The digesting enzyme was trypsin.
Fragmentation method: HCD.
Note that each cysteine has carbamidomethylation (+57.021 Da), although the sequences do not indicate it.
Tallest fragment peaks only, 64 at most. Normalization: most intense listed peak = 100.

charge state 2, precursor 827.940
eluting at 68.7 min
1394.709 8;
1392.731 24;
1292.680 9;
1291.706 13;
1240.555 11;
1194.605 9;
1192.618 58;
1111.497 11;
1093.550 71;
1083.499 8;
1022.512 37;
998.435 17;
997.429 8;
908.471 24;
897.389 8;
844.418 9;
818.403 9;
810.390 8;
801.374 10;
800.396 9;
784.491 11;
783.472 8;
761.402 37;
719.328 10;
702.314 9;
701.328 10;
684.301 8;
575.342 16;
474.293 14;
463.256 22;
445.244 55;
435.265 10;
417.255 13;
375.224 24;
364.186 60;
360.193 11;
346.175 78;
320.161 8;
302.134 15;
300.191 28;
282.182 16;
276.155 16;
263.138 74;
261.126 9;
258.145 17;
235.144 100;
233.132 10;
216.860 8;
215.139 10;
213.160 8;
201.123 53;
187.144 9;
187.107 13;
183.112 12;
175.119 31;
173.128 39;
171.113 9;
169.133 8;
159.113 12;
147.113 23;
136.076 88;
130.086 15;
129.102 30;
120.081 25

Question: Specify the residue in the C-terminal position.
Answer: Lysine, i.e. K.

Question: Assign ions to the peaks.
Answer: 147.113 (y1 +K) | 276.155 (y2 +E) | 375.224 (y3 +V) | 474.293 (y4 +V) | 575.342 (y5 +T) | 761.402 (y7 +GE) | 908.471 (y8 +F) | 1022.512 (y9 +N) | 1093.550 (y10 +A) | 1192.618 (y11 +V) | 1392.731 (y13 +TV) | 263.138 (b2 +YV) | 364.186 (b3 +T) | 463.256 (b4 +V) | 129.102 (y1-H2O) | 130.086 (y1-NH3) | 258.145 (y2-H2O) | 346.175 (b3-H2O) | 445.244 (b4-H2O) | 235.144 (a2) | 171.113 (int VA) | 173.128 (int VT-CO) | 183.112 (int VT-H2O) | 201.123 (int VT) | 282.182 (int VTV-H2O) | 300.191 (int VTV) | 120.081 (F immonium) | 136.076 (Y immonium)

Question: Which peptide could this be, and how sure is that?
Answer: YVTVVANFGETVVEK (confidence 99%)

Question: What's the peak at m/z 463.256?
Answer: m/z: 463.256 | Ion: b4 | Description: the first 4 residues (YVTV), charge 1+